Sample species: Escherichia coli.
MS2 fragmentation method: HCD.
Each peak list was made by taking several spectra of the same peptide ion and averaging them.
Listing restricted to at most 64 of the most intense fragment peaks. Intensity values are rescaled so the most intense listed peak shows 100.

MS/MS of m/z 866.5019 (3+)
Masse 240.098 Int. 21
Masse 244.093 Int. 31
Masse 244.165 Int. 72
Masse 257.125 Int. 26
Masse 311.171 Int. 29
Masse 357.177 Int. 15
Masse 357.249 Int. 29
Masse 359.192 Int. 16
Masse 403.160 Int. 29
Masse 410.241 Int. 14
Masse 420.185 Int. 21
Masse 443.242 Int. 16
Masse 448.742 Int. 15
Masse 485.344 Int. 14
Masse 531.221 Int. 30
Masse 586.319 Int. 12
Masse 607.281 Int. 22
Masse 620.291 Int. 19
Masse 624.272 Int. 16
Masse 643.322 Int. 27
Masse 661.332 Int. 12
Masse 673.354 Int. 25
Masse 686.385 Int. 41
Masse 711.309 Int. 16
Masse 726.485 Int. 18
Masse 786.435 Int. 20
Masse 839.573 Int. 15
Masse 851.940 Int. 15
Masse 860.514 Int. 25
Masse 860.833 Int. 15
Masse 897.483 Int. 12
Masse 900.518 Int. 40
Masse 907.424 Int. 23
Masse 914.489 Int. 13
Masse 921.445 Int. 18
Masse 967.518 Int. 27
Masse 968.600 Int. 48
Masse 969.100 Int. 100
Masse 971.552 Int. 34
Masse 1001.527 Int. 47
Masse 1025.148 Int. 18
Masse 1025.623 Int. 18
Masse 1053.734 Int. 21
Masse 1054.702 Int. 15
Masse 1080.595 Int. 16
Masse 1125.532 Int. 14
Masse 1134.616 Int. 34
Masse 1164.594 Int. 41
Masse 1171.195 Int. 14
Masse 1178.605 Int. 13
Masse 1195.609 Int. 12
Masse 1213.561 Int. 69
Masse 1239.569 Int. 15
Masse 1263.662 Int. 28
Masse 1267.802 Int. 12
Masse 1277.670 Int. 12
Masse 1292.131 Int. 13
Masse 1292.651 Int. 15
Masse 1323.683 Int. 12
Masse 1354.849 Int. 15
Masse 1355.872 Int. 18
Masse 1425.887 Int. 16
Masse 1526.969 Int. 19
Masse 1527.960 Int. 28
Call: QQYQLPVN[Deamidated]VTASTLTLLLQKPLK (confidence 99%)
Mods: deamidation on N8; Elemental formula: C119H201N29O35; Calculated monoisotopic mass: 2596.4840 Da; Cleavages seen: 13 of 22; Protein: Regulatory ATPase RavA (ravA, P31473); Organism: Escherichia coli; Order taken from the database: P6-V9, T13-L14, T15-L16, L18-Q19, P21-K23
Fragment matches:
b2-NH3 240.10
b2 257.13
y3 357.25
internal VTAS 359.19
b3-NH3 403.16
b3 420.19
y4 485.34
b4-NH3 531.22
b5-H2O 643.32
b5 661.33
y6 726.49
y7 839.57
p-H2O+++ 860.51
p-NH3+++ 860.83
y18++ 969.10
y19++ 1025.62
y9 1053.73
y21++ 1171.20
y11 1267.80
y12 1354.85
y12 M+1 1355.87
y13 1425.89
y14 1526.97
y14 M+1 1527.96